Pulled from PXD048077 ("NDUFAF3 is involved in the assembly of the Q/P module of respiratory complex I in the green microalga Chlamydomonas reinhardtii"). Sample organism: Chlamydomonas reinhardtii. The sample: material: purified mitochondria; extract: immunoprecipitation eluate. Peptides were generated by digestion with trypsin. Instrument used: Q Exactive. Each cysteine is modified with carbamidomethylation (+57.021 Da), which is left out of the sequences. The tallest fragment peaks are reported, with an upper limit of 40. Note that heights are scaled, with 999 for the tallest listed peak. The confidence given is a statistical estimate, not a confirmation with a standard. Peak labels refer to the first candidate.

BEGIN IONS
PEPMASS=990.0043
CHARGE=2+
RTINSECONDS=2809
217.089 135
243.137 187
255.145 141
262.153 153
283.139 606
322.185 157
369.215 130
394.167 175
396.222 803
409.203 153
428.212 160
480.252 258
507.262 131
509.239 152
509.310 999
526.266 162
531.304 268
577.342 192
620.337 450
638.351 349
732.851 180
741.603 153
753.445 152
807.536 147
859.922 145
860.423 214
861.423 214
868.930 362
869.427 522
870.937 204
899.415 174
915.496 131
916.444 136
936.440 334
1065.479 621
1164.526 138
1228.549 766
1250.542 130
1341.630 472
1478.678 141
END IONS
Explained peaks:
| m/z | ion |
|---|---|
| 322.185 | y2 +FR |
| 577.342 | y5 +ALA |
| 936.440 | y8 +DDE |
| 1065.479 | y9 +E |
| 1228.549 | y10 +Y |
| 1341.630 | y11 +I |
| 868.930 | y15(2+) |
| 243.137 | b2 +EI |
| 638.351 | b6 |
| 859.922 | y15-H2O(2+) |
| 860.423 | y15-NH3(2+) |
| 507.262 | b5-H2O |
| 620.337 | b6-H2O |
| 283.139 | internal PAN |
| 396.222 | internal IPAN |
| 509.310 | internal PANII |
| 869.427 | y15(2+) iso1 |
Leading candidate: EIPANIIYEDDEALAFR (prob. 90%)
Modifications: none; Elemental formula: C89H135N21O30; Mass error: +13.0 ppm; Intensity explained: 66%; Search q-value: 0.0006; Precursor neutral mass: 1977.994 Da; Order taken from the database: E1-I2, P3-I6, D10-E12, A13-A15, F16-R17